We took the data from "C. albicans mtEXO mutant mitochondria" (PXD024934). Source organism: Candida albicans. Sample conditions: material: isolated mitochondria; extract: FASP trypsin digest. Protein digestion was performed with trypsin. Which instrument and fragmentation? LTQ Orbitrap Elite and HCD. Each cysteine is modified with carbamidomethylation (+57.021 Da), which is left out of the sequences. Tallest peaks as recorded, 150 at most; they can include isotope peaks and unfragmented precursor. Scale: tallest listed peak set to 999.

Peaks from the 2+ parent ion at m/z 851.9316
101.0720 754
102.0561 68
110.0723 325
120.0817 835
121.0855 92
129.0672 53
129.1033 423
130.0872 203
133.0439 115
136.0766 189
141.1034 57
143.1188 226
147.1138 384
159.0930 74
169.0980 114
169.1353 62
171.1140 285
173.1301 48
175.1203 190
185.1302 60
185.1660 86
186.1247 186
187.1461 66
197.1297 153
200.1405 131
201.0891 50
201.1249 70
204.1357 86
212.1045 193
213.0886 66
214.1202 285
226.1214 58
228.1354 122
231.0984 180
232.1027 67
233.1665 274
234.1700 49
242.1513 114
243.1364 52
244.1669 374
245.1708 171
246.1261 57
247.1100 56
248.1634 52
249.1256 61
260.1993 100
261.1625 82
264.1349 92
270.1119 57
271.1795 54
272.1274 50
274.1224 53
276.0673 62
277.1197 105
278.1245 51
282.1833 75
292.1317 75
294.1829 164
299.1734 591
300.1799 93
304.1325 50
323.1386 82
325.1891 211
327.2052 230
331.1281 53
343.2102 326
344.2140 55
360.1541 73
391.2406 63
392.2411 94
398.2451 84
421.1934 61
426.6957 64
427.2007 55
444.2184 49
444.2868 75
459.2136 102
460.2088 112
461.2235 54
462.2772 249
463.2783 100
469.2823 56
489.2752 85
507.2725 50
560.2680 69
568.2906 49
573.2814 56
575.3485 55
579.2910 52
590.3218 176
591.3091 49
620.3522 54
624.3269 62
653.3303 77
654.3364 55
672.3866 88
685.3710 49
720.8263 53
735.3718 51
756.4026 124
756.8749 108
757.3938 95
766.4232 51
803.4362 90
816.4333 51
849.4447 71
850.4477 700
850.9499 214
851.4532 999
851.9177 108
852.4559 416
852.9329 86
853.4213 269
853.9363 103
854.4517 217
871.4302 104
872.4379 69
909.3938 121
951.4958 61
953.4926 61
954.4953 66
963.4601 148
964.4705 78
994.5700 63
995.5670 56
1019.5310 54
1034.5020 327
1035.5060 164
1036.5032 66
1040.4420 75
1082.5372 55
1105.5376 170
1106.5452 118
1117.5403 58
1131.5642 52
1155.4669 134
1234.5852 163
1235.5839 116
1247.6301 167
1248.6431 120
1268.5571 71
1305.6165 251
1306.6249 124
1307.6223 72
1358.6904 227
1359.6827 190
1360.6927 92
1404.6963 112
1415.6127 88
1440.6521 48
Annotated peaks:
| m/z | ion |
|---|---|
| 147.1138 | y1 |
| 260.1993 | y2 |
| 489.2752 | y4 |
| 590.3218 | y5 |
| 803.4362 | y7 |
| 963.4601 | y8 |
| 1034.5020 | y9 |
| 1105.5376 | y10 |
| 1234.5852 | y11 |
| 1305.6165 | y12 |
| 1404.6963 | y13 |
| 171.1140 | b2 |
| 299.1734 | b3 |
| 398.2451 | b4 |
| 469.2823 | b5 |
| 129.1033 | y1-H2O |
| 130.0872 | y1-NH3 |
| 143.1188 | a2 |
| 271.1795 | a3 |
| 272.1274 | int AEA |
| 331.1281 | int TND |
| 101.0720 | Q immonium |
| 102.0561 | E immonium |
| 133.0439 | C(cam) immonium |
| 300.1799 | b3 isotope |
| 964.4705 | y8 isotope |
| 1035.5060 | y9 isotope |
| 1036.5032 | y9 2nd isotope |
| 1106.5452 | y10 isotope |
| 1235.5839 | y11 isotope |
| 1306.6249 | y12 isotope |
| 1307.6223 | y12 2nd isotope |
Top candidate: GLQVAEAACNVTNDLK
Match probability: 99%
Elemental formula: C70H119N21O26S | Precursor error: +7.7 ppm | Intensity explained: 28% | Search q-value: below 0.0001 | Protein: methylmalonate-semialdehyde dehydrogenase (CoA acylating) (ALD6, A0A1D8PM94) | Order not shown by the fragments: G1-L2, N10-V11, N13-D14